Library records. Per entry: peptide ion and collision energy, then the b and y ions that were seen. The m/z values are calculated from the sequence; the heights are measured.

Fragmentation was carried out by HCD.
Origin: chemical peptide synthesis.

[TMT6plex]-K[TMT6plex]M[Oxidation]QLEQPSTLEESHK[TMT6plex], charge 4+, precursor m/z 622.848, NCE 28
```
257.171 = 67 (y2++)
300.687 = 67 (y3++)
376.276 = 67 (y1+)
513.335 = 67 (y2+)
600.367 = 67 (y3+)
616.857 = 100 (b6++)
759.424 = 33 (b9++)
```

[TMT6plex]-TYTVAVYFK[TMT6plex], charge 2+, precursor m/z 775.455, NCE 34
```
331.218 = 71 (b1+)
376.276 = 75 (y1+)
494.281 = 45 (b2+)
523.344 = 66 (y2+)
595.329 = 71 (b3+)
686.407 = 93 (y3+)
694.397 = 62 (b4+)
765.434 = 100 (b5+)
785.476 = 50 (y4+)
856.513 = 66 (y5+)
864.503 = 70 (b6+)
955.581 = 25 (y6+)
1027.566 = 28 (b7+)
1056.629 = 26 (y7+)
1174.635 = 10 (b8+)
1219.692 = 24 (y8+)
```

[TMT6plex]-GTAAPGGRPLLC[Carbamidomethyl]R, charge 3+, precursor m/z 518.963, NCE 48
```
175.119 = 59 (y1+)
287.192 = 12 (b1+)
329.689 = 3 (y5++)
335.150 = 12 (y2+)
388.239 = 53 (b2+)
448.234 = 17 (y3+)
449.259 = 9 (b8++)
459.276 = 100 (b3+)
497.785 = 3 (b9++)
530.314 = 64 (b4+)
548.806 = 3 (y10++)
554.327 = 4 (b10++)
561.318 = 16 (y4+)
584.324 = 2 (y11++)
658.370 = 42 (y5+)
684.388 = 4 (b6+)
741.409 = 3 (b7+)
```

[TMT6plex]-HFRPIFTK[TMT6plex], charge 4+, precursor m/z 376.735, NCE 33
```
184.118 = 4 (b1++)
224.138 = 1 (b3+++)
256.489 = 2 (b4+++)
294.183 = 2 (b5+++)
335.703 = 9 (b3++)
367.229 = 5 (b1+)
376.276 = 100 (y1+)
384.229 = 12 (b4++)
440.771 = 48 (b5++)
477.323 = 29 (y2+)
514.298 = 11 (b2+)
569.353 = 1 (y7++)
624.392 = 1 (y3+)
```

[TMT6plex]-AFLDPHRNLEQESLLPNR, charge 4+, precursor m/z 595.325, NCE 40
```
175.119 = 27 (y1+)
193.611 = 4 (y3++)
289.162 = 4 (y2+)
301.207 = 16 (b1+)
386.215 = 51 (y3+)
448.276 = 18 (b2+)
499.299 = 23 (y4+)
533.803 = 1 (b7++)
561.360 = 9 (b3+)
568.304 = 1 (y14+++)
612.383 = 14 (y5+)
647.367 = 3 (b9++)
676.387 = 100 (b4+)
699.415 = 22 (y6+)
711.888 = 10 (b10++)
734.897 = 2 (y12++)
735.394 = 2 (b17+++)
773.440 = 1 (b5+)
775.917 = 5 (b11++)
803.426 = 3 (y13++)
828.457 = 8 (y7+)
840.439 = 5 (b12++)
851.953 = 1 (y14++)
883.955 = 3 (b13++)
910.498 = 1 (b6+)
940.497 = 2 (b14++)
956.516 = 3 (y8+)
```

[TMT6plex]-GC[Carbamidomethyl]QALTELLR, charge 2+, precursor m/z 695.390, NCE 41
```
175.119 = 100 (y1+)
287.192 = 15 (b1+)
288.203 = 6 (y2+)
401.287 = 33 (y3+)
447.222 = 21 (b2+)
530.330 = 5 (y4+)
575.281 = 56 (b3+)
631.377 = 6 (y5+)
646.318 = 74 (b4+)
744.461 = 6 (y6+)
759.402 = 47 (b5+)
815.499 = 8 (y7+)
860.450 = 29 (b6+)
943.557 = 7 (y8+)
989.492 = 58 (b7+)
1102.576 = 20 (b8+)
1103.588 = 7 (y9+)
1215.661 = 6 (b9+)
```

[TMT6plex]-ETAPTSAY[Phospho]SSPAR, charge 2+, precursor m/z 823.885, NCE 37
```
175.119 = 91 (y1+)
246.156 = 8 (y2+)
343.209 = 48 (y3+)
359.213 = 78 (b1+)
430.241 = 13 (y4+)
460.260 = 75 (b2+)
517.273 = 9 (y5+)
531.298 = 100 (b3+)
729.398 = 10 (b5+)
816.430 = 16 (b6+)
831.340 = 9 (y7+)
887.467 = 13 (b7+)
918.372 = 15 (y8+)
1019.419 = 13 (y9+)
1116.472 = 82 (y10+)
1187.509 = 19 (y11+)
1288.557 = 18 (y12+)
1304.561 = 9 (b10+)
```

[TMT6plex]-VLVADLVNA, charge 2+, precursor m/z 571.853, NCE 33
```
204.098 = 31 (y2+)
303.166 = 3 (y3+)
329.239 = 4 (b1+)
442.323 = 8 (b2+)
541.391 = 17 (b3+)
612.428 = 8 (b4+)
727.455 = 100 (b5+)
840.539 = 77 (b6+)
939.608 = 22 (b7+)
```

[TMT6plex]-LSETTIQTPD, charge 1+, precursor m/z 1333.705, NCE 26
```
343.254 = 3 (b1+)
430.286 = 2 (b2+)
559.329 = 5 (b3+)
660.377 = 6 (b4+)
761.424 = 17 (b5+)
874.508 = 43 (b6+)
1002.567 = 57 (b7+)
1103.615 = 100 (b8+)
1200.667 = 3 (b9+)
```

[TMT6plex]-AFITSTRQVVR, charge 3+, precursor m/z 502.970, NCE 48
```
175.119 = 100 (y1+)
274.187 = 13 (y2+)
301.207 = 89 (b1+)
329.211 = 3 (y5++)
373.256 = 12 (y3+)
379.735 = 2 (y6++)
423.251 = 2 (y7++)
448.276 = 98 (b2+)
473.775 = 2 (y8++)
501.314 = 14 (y4+)
503.798 = 14 (b7++)
530.317 = 1 (y9++)
561.360 = 21 (b3+)
567.827 = 5 (b8++)
603.851 = 5 (y10++)
617.361 = 2 (b9++)
662.407 = 6 (b4+)
749.440 = 3 (b5+)
850.487 = 2 (b6+)
```

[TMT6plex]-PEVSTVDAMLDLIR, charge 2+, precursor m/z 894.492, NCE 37
```
175.119 = 61 (y1+)
288.203 = 6 (y2+)
401.287 = 100 (y3+)
456.266 = 67 (b2+)
516.314 = 8 (y4+)
555.334 = 31 (b3+)
629.398 = 4 (y5+)
642.366 = 16 (b4+)
743.414 = 16 (b5+)
831.476 = 78 (y7+)
842.482 = 14 (b6+)
946.503 = 8 (y8+)
957.509 = 41 (b7+)
1028.546 = 25 (b8+)
1045.571 = 4 (y9+)
1146.619 = 6 (y10+)
1159.587 = 14 (b9+)
1233.651 = 18 (y11+)
1332.719 = 12 (y12+)
1387.698 = 14 (b11+)
1613.866 = 4 (b13+)
```

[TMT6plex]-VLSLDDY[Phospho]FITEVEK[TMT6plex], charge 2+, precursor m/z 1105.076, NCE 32
```
329.239 = 100 (b1+)
376.276 = 98 (y1+)
442.323 = 89 (b2+)
505.318 = 45 (y2+)
529.355 = 47 (b3+)
604.387 = 52 (y3+)
642.439 = 35 (b4+)
733.429 = 25 (y4+)
757.466 = 70 (b5+)
834.477 = 50 (y5+)
872.493 = 57 (b6+)
947.561 = 14 (y6+)
1094.630 = 18 (y7+)
1115.522 = 21 (b7+)
1262.591 = 22 (b8+)
1337.659 = 26 (y8+)
1375.675 = 15 (b9+)
1452.686 = 37 (y9+)
1567.713 = 16 (y10+)
1605.765 = 11 (b11+)
1680.797 = 12 (y11+)
1767.829 = 25 (y12+)
```

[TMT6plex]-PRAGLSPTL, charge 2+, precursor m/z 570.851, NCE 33
```
132.102 = 8 (y1+)
233.150 = 17 (y2+)
306.195 = 2 (b4++)
330.202 = 62 (y3+)
362.737 = 6 (b5++)
406.253 = 38 (b6++)
417.234 = 10 (y4+)
454.779 = 21 (b7++)
505.303 = 100 (b8++)
554.361 = 1 (b3+)
611.383 = 2 (b4+)
658.377 = 1 (y7+)
724.467 = 11 (b5+)
811.499 = 35 (b6+)
1009.599 = 5 (b8+)
```

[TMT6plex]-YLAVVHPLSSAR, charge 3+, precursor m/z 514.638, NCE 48
```
175.119 = 20 (y1+)
246.156 = 3 (y2+)
333.188 = 2 (y3+)
393.234 = 30 (b1+)
420.220 = 22 (y4+)
506.318 = 48 (b2+)
533.304 = 13 (y5+)
577.355 = 100 (b3+)
630.357 = 35 (y6+)
676.423 = 39 (b4+)
767.416 = 3 (y7+)
775.492 = 5 (b5+)
```